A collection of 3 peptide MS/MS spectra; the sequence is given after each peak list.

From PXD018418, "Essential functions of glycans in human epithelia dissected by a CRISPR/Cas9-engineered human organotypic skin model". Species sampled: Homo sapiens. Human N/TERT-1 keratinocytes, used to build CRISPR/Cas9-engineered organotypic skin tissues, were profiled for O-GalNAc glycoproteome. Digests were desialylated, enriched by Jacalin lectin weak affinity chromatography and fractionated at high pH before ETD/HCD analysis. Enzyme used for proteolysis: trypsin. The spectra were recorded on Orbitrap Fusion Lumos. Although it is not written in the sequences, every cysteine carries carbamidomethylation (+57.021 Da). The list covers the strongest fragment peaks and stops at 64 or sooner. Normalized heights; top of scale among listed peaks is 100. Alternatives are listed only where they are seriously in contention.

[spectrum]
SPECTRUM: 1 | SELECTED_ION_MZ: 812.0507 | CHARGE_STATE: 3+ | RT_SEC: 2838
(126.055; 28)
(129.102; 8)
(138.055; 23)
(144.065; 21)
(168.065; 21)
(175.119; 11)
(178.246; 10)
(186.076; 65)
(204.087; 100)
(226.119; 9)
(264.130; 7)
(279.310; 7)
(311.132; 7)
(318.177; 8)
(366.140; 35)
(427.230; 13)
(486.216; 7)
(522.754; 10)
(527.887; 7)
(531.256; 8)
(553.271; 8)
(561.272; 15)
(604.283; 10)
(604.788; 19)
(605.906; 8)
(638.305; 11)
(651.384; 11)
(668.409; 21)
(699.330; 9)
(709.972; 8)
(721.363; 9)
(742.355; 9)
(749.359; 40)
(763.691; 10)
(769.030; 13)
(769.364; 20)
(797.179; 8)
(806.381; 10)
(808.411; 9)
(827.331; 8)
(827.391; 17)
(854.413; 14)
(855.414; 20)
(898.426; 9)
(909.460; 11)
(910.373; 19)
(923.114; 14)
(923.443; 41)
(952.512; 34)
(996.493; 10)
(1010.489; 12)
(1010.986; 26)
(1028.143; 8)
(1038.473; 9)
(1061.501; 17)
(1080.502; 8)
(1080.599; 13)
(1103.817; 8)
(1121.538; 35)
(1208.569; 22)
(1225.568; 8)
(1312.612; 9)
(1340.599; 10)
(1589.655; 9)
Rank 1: GAPNKEETPATESPDTGLYYHR isolated at M+1, very likely
Mods: none
Peaks accounted for:
1121.538 y9
1208.569 y10
769.364 y20 3+ M+1
604.788 y10 2+
827.391 b8
561.272 y9 2+
769.030 y20 3+
175.119 y1
638.305 y4
909.460 y7
604.283 b12-H2O 2+
699.330 internal PNKEET
808.411 y6
898.426 b18 2+
1312.612 b13
226.119 b3
1225.568 b12
486.216 internal PATES

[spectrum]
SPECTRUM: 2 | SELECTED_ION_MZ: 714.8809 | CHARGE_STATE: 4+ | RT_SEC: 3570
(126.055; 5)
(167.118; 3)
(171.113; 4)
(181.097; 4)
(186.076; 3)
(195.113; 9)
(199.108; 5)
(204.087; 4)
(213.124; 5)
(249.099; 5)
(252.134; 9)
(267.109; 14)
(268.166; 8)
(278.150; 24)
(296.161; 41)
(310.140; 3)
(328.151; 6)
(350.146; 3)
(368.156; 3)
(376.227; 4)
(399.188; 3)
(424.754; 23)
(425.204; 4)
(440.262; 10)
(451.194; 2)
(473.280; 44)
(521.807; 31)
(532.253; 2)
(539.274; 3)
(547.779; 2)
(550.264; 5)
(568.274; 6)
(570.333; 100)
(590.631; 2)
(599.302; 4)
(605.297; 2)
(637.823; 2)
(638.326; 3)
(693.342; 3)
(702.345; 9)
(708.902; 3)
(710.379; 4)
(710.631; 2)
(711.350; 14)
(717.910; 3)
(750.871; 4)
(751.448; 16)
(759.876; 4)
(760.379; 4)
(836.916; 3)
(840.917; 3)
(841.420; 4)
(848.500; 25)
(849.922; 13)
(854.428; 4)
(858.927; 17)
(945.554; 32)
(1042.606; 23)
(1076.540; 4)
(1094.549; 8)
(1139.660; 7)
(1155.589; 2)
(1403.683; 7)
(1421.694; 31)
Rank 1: EHTTVKPTEAPTEPPTPPPPPTIPPAR isolated at M+1, near certain
Mods: none
Peaks accounted for:
570.333 y11 2+
473.280 y9 2+
296.161 internal PPT
945.554 y9
1421.694 b13
521.807 y10 2+
848.500 y8
278.150 internal PPT-H2O
1042.606 y10
424.754 y8 2+
858.927 b16 2+
751.448 y7
711.350 b13 2+
267.109 b2
849.922 b16-H2O 2+
440.262 y4
195.113 internal PP
1094.549 b10
1403.683 b13-H2O
1139.660 y11
568.274 b5
328.151 internal PTE
550.264 b5-H2O
199.108 internal PT
249.099 b2-H2O
710.379 prec-NH3 4+
171.113 internal PT-CO
181.097 internal PT-H2O
760.379 b14 2+ M+1
750.871 b14-H2O 2+
759.876 b14 2+
425.204 internal PTEP
1076.540 b10-H2O
376.227 y7 2+
717.910 y14 2+
310.140 internal PTE-H2O
167.118 internal PP-CO
368.156 b3
350.146 b3-H2O
539.274 b15 3+
399.188 internal PTEA
638.326 b12-H2O 2+ M+1
708.902 y14-H2O 2+
637.823 b12-H2O 2+
710.631 prec-NH3 4+ M+1
451.194 b4-H2O
547.779 b10 2+

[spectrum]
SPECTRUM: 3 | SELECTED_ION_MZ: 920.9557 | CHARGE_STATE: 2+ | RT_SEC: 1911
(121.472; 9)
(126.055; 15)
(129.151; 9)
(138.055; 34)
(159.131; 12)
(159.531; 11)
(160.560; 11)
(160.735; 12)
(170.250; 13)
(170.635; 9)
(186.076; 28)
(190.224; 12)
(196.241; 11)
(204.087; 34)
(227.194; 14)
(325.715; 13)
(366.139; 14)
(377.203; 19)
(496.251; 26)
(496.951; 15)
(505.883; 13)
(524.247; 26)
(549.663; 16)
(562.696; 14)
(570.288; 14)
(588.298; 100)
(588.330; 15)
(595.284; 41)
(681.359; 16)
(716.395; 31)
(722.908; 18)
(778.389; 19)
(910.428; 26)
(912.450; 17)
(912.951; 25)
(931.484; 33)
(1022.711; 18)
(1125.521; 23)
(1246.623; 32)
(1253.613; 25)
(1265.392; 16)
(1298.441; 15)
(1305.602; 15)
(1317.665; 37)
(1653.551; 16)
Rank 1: IGDTHASEVSQKPNTEK, very likely
Mods: none
Precursor mass error: +0.3 ppm
Peaks accounted for:
588.298 y5
595.284 b6
1317.665 y12
931.484 y8
1246.623 y11
716.395 y6
524.247 b5
910.428 b9
496.251 a5
912.951 prec-NH3 2+ M+1
1253.613 b12
1125.521 b11
778.389 y14 2+
377.203 y3
912.450 prec-NH3 2+
570.288 y5-H2O